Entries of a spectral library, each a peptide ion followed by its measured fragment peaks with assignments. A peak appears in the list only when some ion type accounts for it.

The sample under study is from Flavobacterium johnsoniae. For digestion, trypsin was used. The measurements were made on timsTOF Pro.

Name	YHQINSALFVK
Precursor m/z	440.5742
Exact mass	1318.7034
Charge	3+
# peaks
273.118 | 0.16 int(NSA)
273.132 | 0.08 a2
301.127 | 0.25 b2
332.195 | 0.15 int(ALF)
379.208 | 0.11 int(HQI)
393.250 | 0.31 y3
429.188 | 1.00 b3
506.336 | 0.52 y4
514.279 | 0.15 a4
542.273 | 0.07 b4
577.367 | 0.12 y5
656.320 | 0.20 b5
664.400 | 0.23 y6
725.331 | 0.10 b6-18
743.346 | 0.18 b6
927.465 | 0.07 b8
END
Reliability: very high

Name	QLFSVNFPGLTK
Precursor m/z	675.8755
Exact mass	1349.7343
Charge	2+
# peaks
214.154 | 0.05 a2
224.140 | 0.04 b2-18
242.147 | 0.12 b2
248.159 | 0.03 y2
262.121 | 0.02 int(NF)
372.194 | 0.12 b3-17
389.219 | 0.16 b3
418.269 | 0.05 y4
458.241 | 0.06 b4-18
459.223 | 0.26 b4-17
476.255 | 0.03 b4
497.311 | 0.05 y5-18
515.318 | 0.96 y5
557.314 | 0.05 b5-18
558.299 | 0.07 b5-17
662.389 | 0.41 y6
671.358 | 0.08 b6-18
672.341 | 0.03 b6-17
759.402 | 0.08 y7-17
776.429 | 0.87 y7
818.423 | 0.08 b7-18
819.406 | 0.14 b7-17
875.504 | 0.20 y8
944.515 | 0.08 y9-18
962.532 | 0.47 y9
972.489 | 0.08 b9-18
1092.594 | 0.09 y10-17
1109.602 | 1.00 y10
1187.629 | 0.03 b11-17
END
Reliability: very high